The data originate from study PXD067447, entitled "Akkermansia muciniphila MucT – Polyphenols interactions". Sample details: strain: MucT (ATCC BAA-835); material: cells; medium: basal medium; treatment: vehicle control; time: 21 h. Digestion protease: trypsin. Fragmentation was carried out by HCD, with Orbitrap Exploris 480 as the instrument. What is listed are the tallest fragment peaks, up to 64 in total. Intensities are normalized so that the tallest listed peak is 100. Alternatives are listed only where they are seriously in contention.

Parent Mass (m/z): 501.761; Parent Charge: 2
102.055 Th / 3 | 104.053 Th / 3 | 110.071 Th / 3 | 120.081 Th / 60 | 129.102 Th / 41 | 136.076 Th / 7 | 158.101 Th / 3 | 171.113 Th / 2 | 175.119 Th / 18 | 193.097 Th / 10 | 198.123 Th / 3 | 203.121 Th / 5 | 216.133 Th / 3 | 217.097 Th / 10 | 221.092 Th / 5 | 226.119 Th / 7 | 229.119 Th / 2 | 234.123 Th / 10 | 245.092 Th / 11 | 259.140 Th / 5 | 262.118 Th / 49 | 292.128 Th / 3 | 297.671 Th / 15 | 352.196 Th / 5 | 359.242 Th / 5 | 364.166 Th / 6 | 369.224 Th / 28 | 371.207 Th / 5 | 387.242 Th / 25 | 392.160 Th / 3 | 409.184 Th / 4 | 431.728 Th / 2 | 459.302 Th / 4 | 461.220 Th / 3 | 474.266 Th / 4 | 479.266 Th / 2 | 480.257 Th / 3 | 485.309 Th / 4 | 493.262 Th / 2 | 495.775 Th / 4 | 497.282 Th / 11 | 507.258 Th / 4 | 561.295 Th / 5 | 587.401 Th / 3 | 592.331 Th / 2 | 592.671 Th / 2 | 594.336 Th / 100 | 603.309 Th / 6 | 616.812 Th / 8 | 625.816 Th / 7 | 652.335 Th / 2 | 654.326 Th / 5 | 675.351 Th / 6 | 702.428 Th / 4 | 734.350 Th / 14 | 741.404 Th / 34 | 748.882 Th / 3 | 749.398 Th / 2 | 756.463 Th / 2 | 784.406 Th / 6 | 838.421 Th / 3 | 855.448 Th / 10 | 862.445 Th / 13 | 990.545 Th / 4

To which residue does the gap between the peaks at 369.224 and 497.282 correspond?
gap=128.058; residue=glutamine (Q); residue mass=128.059

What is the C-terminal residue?
That is arginine (R).

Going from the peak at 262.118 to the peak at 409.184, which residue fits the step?
Difference 147.066, in line with phenylalanine (F) (residue mass 147.068).

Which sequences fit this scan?
FNFPQPPR
Conf.: high

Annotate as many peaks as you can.
594.34 (y5) | 120.08 (immonium F) | 262.12 (b2) | 741.40 (y6) | 369.22 (y3) | 175.12 (y1) | 297.67 (y5^2+) | 497.28 (y4) | 245.09 (b2-17) | 234.12 (a2) | 855.45 (y7) | 226.12 (PQ internal) | 352.20 (y3-17) | 371.21 (y6^2+) | 409.18 (b3) | 392.16 (b3-17) | 480.26 (y4-17) | 838.42 (y7-17) | 198.12 (PQ-28 internal)

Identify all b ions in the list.
b2 and b3.